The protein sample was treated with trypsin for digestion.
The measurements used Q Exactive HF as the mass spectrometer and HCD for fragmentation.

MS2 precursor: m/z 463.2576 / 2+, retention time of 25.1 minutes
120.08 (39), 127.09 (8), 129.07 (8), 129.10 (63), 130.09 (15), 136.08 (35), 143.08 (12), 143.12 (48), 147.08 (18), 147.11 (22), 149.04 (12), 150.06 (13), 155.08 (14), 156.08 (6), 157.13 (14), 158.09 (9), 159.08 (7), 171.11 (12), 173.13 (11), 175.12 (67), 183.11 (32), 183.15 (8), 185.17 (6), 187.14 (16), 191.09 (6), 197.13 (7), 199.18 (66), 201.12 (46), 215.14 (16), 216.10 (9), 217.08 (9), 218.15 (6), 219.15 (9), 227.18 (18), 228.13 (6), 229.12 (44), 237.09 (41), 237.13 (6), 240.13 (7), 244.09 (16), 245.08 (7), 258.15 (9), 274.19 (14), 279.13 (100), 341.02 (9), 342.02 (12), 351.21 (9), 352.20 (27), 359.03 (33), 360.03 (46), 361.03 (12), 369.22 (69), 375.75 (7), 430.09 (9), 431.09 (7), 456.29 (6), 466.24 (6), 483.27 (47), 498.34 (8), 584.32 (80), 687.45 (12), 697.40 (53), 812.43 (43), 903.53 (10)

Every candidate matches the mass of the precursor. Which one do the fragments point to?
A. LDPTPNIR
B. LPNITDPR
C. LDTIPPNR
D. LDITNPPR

LDITNPPR, listed as D. Number of matched b and y ions: 4 for A, 2 for B, 5 for C and 7 for D.

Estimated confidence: 0.99
Peak labels:
y1 175.12
y3 369.22
y4 483.27
y5 584.32
y6 697.40
y7 812.43
b2 229.12
y1-NH3 158.09
y3-H2O 351.21
y3-NH3 352.20
y4-NH3 466.24
a2 201.12